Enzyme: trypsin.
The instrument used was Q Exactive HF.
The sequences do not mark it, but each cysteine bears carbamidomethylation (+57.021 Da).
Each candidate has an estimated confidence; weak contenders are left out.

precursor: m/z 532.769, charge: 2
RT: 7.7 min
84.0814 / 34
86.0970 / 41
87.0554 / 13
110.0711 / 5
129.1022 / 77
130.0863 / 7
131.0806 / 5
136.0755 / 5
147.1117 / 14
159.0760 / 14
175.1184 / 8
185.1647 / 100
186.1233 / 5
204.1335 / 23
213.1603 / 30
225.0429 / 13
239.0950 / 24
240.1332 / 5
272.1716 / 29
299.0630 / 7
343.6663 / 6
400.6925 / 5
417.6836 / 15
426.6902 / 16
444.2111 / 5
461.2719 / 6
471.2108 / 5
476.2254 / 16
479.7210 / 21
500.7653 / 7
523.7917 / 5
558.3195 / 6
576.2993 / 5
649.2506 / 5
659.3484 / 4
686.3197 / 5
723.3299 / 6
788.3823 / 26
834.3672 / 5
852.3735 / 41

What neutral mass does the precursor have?
The neutral mass is 1063.523 Da, from (m/z − 1.00728) × 2.

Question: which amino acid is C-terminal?
That is lysine (K).

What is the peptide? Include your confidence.
LVEM[+15.9949]DKEGK
Confidence: 0.99

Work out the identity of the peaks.
84.0814 [K-17 immonium], 86.0970 [L/I immonium], 129.1022 [y1-18], 130.0863 [y1-17], 147.1117 [y1], 185.1647 [a2], 186.1233 [y2-18], 204.1335 [y2], 213.1603 [b2], 417.6836 [y7-18^2], 426.6902 [y7^2], 461.2719 [y4], 476.2254 [y8^2], 500.7653 [precursor-64^2], 576.2993 [y5], 723.3299 [y6], 834.3672 [y7-18], 852.3735 [y7]

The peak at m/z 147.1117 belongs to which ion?
m/z 147.1117, ion y1, the last residue (K), charge 1+.

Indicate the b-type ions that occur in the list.
b2.

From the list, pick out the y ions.
y1, y2, y4, y5, y6, y7 and y8.

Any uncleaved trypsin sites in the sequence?
1 found, after K6.